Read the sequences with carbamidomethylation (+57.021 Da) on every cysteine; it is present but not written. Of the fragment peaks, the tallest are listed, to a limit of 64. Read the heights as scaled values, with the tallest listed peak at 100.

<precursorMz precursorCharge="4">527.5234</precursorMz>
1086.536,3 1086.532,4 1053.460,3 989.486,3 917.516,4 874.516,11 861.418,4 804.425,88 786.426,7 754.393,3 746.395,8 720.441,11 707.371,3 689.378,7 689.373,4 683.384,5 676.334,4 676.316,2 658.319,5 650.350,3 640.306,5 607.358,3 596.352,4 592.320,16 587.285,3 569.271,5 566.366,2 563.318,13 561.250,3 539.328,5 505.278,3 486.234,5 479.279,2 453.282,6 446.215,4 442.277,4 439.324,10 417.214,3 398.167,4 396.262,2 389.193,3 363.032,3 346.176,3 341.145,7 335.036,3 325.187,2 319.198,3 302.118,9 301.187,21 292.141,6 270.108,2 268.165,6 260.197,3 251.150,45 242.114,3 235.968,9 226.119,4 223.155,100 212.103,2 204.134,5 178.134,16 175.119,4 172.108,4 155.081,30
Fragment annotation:
ion	m/z
b2	155.081
y2	204.134
int. PGA	226.119
b3	268.165
int. DGP	270.108
int. PGH	292.141
y3	301.187
int. PGM(+15.99)	302.118
b4	325.187
int. PGAD	341.145
int. PPGH	389.193
int. PLGK	396.262
int. PGADG	398.167
int. PGHPG	446.215
b5	453.282
y11-H2O²⁺	486.234
int. PGLPGM(+15.99)	569.271
y6	592.320
b7	607.358
y7	689.373
b8	720.441
y8	746.395
y9	861.418
b10	874.516
y11	989.486
y12	1086.532
Best candidate: GPLGKPGLPGM(+15.99)PGADGPPGHPGK
Confidence: confident, 99%
Mods: oxidation on M11 | Formula: C93H147N27O27S | Error: -1.7 ppm | Explained intensity: 33% | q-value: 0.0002 | Precursor neutral mass: 2106.064 Da | Residues the ladder does not order: G1-P2, P6-G7, P9-G10, G13-A14, P18-H20, G22-K23

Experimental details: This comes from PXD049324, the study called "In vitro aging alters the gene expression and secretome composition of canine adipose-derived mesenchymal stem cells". Origin (species): Canis lupus familiaris. The sample: strain: adipose-derived mesenchymal stem cells; material: secretome (conditioned culture medium); health: healthy donor; medium: serum-free DMEM low glucose, 48 h; extract: TCA/deoxycholate protein precipitation, trypsin digest. Peptides were produced with trypsin as the protease. Tandem mass spectra were obtained on Q Exactive Plus.